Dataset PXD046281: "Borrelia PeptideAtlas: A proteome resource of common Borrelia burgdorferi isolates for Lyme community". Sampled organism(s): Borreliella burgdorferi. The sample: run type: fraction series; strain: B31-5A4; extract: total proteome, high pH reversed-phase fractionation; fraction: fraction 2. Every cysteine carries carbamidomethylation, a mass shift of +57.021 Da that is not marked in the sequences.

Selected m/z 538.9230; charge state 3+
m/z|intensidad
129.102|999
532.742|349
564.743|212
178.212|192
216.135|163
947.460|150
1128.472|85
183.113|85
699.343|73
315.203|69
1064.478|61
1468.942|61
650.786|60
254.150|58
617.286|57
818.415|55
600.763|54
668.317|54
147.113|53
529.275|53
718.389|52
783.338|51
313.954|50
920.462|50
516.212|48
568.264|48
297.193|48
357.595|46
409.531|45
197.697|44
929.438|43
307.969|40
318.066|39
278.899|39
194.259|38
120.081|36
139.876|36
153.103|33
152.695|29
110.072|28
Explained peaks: 129.102 [y1-H2O]; 147.113 [y1]; 216.135 [b2]; 297.193 [b3-H2O]; 315.203 [b3]; 516.212 [y8^2]; 529.275 [b10-H2O^2]; 532.742 [y9-CH4SO^2]; 564.743 [y9^2]; 650.786 [y11^2]; 668.317 [y5]; 783.338 [y6]; 929.438 [b9-H2O]; 947.460 [b9]; 1064.478 [y9-CH4SO]; 1128.472 [y9]
Ranking:
  SKVTAPM(ox)TDKDM(ox)MK, tentative
  SKVTAPM(ox)TDKDMM(ox)K, tentative
Observed mass: 1613.747 Da